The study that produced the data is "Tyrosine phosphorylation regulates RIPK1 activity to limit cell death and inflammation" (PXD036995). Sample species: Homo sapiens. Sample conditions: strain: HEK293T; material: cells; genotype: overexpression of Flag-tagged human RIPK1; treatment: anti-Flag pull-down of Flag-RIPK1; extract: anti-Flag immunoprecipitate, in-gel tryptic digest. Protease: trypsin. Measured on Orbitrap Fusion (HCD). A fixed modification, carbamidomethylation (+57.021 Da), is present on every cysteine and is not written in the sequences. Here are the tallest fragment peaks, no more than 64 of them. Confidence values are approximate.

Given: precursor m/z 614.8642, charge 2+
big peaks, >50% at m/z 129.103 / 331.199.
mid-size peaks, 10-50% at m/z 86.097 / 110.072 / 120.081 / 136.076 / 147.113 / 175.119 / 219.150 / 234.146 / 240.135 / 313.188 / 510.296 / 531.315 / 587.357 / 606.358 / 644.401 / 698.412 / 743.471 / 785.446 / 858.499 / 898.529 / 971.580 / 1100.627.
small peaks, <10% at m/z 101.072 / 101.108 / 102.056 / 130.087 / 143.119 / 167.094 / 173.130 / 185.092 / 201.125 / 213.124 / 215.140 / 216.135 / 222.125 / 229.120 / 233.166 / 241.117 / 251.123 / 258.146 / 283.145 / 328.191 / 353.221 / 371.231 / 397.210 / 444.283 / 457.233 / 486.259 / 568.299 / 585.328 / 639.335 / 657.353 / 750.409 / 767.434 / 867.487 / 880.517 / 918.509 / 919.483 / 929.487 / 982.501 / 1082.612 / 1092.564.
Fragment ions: y1 = 147.113, y2 = 234.146, y3 = 331.199, y4 = 444.283, y5 = 531.315, y6 = 644.401, y7 = 743.471, y8 = 858.499, y9 = 971.580, y10 = 1100.627, b2 = 258.146, b3 = 371.231, b4 = 486.259, b5 = 585.328, b6 = 698.412, b7 = 785.446, b8 = 898.529, b10 = 1082.612, y1-H2O = 129.103, y1-NH3 = 130.087, y2-H2O = 216.135, y3-H2O = 313.188, b2-H2O = 240.135, b2-NH3 = 241.117, b3-H2O = 353.221, b5-NH3 = 568.299, b7-H2O = 767.434, b8-H2O = 880.517, a1 = 101.108, int. IS-CO = 173.130, int. PS = 185.092, int. IS = 201.125, int. ID = 229.120, int. IDV = 328.191, int. EIDV = 457.233, immonium L/I = 86.097, immonium E = 102.056
Assignment: KEIDVISIPSK
Probability correct: 0.99
Next best: none
Chemical formula: C55H97N13O18
Precursor mass error: +5.2 ppm
Intensity explained: 71%
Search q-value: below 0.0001